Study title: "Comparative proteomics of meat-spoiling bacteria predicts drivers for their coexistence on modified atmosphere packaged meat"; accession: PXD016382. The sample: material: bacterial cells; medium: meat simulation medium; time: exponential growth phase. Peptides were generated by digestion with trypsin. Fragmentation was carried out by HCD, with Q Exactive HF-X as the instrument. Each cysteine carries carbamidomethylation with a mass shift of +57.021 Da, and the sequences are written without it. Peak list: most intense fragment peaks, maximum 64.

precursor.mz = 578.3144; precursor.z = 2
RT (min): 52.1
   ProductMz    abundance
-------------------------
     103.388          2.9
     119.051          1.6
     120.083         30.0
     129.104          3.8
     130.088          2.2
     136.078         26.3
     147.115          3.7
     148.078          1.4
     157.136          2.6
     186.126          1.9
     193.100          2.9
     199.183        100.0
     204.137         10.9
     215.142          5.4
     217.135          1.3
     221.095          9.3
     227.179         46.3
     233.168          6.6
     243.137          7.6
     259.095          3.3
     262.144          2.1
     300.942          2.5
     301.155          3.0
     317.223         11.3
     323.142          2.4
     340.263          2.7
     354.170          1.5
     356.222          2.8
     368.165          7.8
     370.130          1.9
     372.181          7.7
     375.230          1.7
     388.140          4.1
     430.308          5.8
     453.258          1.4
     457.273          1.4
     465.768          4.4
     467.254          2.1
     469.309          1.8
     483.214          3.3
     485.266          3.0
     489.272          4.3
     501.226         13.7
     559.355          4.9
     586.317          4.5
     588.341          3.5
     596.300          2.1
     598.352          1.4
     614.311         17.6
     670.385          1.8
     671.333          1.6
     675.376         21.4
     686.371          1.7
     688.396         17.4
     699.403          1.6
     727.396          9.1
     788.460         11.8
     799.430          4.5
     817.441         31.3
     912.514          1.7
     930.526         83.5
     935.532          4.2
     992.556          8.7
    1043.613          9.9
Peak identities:
120.083  Imm-F
129.104  y1-18
130.088  y1-17
136.078  Imm-Y
147.115  y1
193.100  a2
221.095  b2
262.144  y2
301.155  SVN internal
368.165  b3
375.230  y3
489.272  y4
588.341  y5
675.376  y6
788.460  y7
935.532  y8
992.556  y9
Putative IDs:
1) YGFISVNLDK: 0.99
Modified residues: none | Calculated mass: 1154.5972 Da | Explained intensity: 24% | Bonds covered: 9 of 9 | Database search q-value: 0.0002 | Species: Carnobacterium maltaromaticum | Measured neutral mass: 1154.614 Da
Likely co-fragmented peptide: IIIEEELIGK, charge 2, m/z 578.85; its peaks: y2 204.137, b2 227.179, y3 317.223, b3 340.263, y4 430.308, b4 469.309, y5 559.355, b5 598.352, y6 688.396, b6 727.396, y7 817.441, y8 930.526, y9 1043.613